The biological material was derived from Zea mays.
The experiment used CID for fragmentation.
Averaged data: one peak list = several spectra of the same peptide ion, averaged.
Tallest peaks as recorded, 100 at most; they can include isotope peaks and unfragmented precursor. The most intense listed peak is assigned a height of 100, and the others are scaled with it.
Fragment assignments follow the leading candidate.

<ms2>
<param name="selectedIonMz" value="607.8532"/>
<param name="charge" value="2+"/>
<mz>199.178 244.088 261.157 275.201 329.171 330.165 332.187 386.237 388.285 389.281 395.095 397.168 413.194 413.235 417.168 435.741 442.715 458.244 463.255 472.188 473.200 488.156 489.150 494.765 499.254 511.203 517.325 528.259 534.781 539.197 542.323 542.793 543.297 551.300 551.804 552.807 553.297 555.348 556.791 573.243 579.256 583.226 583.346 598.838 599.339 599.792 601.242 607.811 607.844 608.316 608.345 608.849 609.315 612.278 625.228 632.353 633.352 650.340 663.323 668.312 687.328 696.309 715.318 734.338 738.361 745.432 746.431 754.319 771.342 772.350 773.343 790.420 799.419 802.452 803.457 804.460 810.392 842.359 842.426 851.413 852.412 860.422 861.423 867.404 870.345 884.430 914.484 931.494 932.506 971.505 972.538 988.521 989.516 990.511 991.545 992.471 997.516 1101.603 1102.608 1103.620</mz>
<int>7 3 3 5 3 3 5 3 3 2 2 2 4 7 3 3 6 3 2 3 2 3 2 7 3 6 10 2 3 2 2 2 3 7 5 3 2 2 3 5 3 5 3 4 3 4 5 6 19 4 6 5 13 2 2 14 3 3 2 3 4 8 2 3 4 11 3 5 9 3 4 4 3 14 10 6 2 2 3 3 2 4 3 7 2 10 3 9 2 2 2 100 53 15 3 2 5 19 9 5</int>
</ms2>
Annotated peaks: 199.178: a2; 244.088: internal GEG; 275.201: y2; 388.285: y3; 413.235: b4; 494.765: y9 2+; 517.325: y4; 534.781: b10 2+; 542.793: y10-NH3 2+; 543.297: y10-NH3 2+ iso1; 551.300: y10 2+; 551.804: y10 2+ iso1; 555.348: a6; 583.346: b6; 598.838: precursor-H2O 2+; 599.339: precursor-H2O 2+ iso1; 607.844: precursor 2+; 608.345: precursor 2+ iso1; 608.849: precursor 2+ iso2; 632.353: y5; 633.352: y5 iso1; 745.432: y6; 746.431: y6 iso1; 802.452: y7; 803.457: y7 iso1; 804.460: y7 iso2; 914.484: y8-NH3; 931.494: y8; 932.506: y8 iso1; 971.505: y9-NH3; 988.521: y9; 989.516: y9 iso1; 990.511: y9 iso2; 1101.603: y10; 1102.608: y10 iso1; 1103.620: y10 iso2
Interpretation: IIGEGIDEIKK
Match confidence: very high
Molecular formula: C54H95N13O18
Theoretical neutral mass: 1213.6918 Da
Intensity explained: 62%
Cleavages seen: 10 of 10
Order taken from the database: none